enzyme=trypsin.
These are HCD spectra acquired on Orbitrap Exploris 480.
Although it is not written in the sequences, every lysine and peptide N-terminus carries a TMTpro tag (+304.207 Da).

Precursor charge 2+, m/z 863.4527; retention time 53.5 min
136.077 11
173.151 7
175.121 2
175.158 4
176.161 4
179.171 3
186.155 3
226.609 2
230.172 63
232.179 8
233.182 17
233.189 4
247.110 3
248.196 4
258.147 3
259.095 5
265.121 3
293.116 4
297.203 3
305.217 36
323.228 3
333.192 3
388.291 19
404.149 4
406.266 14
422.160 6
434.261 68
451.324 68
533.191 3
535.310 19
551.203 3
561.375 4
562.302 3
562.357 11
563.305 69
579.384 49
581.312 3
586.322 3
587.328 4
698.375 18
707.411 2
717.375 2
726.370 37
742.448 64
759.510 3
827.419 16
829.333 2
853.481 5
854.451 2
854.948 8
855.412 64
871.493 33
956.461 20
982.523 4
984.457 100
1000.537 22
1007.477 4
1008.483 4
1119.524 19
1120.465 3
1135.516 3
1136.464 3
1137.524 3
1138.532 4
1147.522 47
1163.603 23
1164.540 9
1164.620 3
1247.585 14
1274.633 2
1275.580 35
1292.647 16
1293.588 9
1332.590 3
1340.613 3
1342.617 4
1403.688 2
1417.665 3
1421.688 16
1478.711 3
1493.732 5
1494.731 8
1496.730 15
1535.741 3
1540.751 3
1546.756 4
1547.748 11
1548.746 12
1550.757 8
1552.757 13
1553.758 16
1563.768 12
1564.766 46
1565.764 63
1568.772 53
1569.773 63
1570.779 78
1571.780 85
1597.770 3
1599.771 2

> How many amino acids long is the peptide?
It has 8 residues.

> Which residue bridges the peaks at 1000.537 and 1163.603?
The peaks are 163.066 apart, matching tyrosine (Y) with residue mass 163.063.

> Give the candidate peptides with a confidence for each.
EEYEEYQK
Estimated confidence: confident, 99%

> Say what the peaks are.
imm Y = 136.08; internal EE = 259.10; internal EY-CO = 265.12; internal EY = 293.12; cleaved tag = 305.22; internal EYE-H2O = 404.15; a1 = 406.27; internal EYE = 422.16; b1 = 434.26; y1 = 451.32; a2 = 535.31; internal EYEE = 551.20; y2-H2O = 561.38; y2-NH3 = 562.36; b2 = 563.31; y2 = 579.38; a3 = 698.38; b3 = 726.37; y3 = 742.45; a4 = 827.42; y4-H2O = 853.48; prec-H2O++ = 854.45; b4 = 855.41; y4 = 871.49; a5 = 956.46; y5-H2O = 982.52; b5 = 984.46; y5 = 1000.54; a6 = 1119.52; b6 = 1147.52; y6 = 1163.60; a7 = 1247.59; y7-H2O = 1274.63; b7 = 1275.58; y7 = 1292.65

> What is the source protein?
Complexin-3 (Cplx3, Q8R1B5), residues 42 to 49; number of other genes with the same peptide: 1.